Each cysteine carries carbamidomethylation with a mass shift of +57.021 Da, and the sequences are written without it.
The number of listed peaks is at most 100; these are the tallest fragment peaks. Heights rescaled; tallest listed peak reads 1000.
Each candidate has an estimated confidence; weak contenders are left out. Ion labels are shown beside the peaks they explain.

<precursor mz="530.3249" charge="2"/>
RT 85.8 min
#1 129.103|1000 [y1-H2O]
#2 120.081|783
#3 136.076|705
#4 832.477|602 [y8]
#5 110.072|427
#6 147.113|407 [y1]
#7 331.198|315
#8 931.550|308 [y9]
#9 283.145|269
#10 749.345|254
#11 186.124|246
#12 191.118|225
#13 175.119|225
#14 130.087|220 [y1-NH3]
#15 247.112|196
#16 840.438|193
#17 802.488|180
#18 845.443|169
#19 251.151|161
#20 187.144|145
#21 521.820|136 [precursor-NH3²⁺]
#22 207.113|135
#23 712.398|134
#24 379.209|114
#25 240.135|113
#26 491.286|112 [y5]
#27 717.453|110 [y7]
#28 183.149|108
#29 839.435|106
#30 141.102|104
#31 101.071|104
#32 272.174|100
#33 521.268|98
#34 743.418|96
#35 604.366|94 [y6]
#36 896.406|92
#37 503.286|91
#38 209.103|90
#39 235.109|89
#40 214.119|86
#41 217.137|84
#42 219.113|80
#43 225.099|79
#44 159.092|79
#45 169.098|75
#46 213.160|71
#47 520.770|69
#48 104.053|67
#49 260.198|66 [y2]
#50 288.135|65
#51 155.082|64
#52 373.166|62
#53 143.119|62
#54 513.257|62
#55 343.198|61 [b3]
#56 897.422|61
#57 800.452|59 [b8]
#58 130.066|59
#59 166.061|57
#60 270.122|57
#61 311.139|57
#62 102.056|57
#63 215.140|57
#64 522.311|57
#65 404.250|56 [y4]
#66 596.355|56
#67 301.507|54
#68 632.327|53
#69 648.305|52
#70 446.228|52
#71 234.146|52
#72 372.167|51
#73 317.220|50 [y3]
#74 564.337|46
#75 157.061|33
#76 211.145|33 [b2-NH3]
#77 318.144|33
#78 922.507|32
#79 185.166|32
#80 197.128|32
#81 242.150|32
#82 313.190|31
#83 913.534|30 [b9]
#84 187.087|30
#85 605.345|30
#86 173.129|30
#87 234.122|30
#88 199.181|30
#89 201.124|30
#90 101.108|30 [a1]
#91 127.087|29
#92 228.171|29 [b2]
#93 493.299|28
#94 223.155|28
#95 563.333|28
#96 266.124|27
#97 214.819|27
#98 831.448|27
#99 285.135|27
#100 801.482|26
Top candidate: KVDLLSSGLK
Chance of being right: 99%
Molecular formula: C47H86N12O15
Theoretical neutral mass: 1058.6336 Da
Precursor error: +1.6 ppm
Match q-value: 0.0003
Protein: Microtubule crosslinking factor 2 (SOGA1, A0A8V0ZVA0)
Location: 597-606
Taxon: Gallus gallus
Observed mass: 1058.635 Da
Order not shown by the fragments: none

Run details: Conditions of this sample: organism: Gallus gallus; fraction: high-pH fraction 7. The proteins underwent trypsin digestion. Setup: Q Exactive, HCD.